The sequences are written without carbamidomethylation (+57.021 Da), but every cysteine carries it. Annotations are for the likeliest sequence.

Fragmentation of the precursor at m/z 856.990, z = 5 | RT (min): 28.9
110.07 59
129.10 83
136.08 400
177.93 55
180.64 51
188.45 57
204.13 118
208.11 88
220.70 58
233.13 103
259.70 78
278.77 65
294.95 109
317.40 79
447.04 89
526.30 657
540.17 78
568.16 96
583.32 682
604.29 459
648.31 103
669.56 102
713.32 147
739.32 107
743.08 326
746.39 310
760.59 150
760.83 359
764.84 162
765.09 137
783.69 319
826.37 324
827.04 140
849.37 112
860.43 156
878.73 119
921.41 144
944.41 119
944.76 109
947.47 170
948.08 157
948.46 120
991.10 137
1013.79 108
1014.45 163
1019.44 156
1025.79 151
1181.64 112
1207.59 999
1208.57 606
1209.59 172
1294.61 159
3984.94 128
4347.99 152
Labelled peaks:
204.13  y2+ +GK
526.30  y5+ +PPQ
583.32  y6+ +G
746.39  y7+ +Y
860.43  y8+ +N
947.47  y9+ +S
1207.59  y11+ +PY
604.29  y11++
1294.61  y12+ +S
1209.59  b11+
129.10  y1-H2O+
110.07  imm H
136.08  imm Y
Interpretation: Q[+0.9840]PHGGQQKPSYGSGYQSHQGQQQSYNQSPYSNYGPPQGK
Confidence: 0.05
Competing matches: QPHGGQQ[+0.9840]KPSYGSGYQSHQGQQQSYNQSPYSNYGPPQGK - 0.05; QPHGGQQKPSYGSGYQSHQGQQQSYN[+0.9840]QSPYSNYGPPQGK - 0.05; QPHGGQ[+0.9840]QKPSYGSGYQSHQGQQQSYNQSPYSNYGPPQGK - 0.05
Localization is not certain.

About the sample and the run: Material from Homo sapiens was analysed. Proteolysis: trypsin. Fragmented using HCD.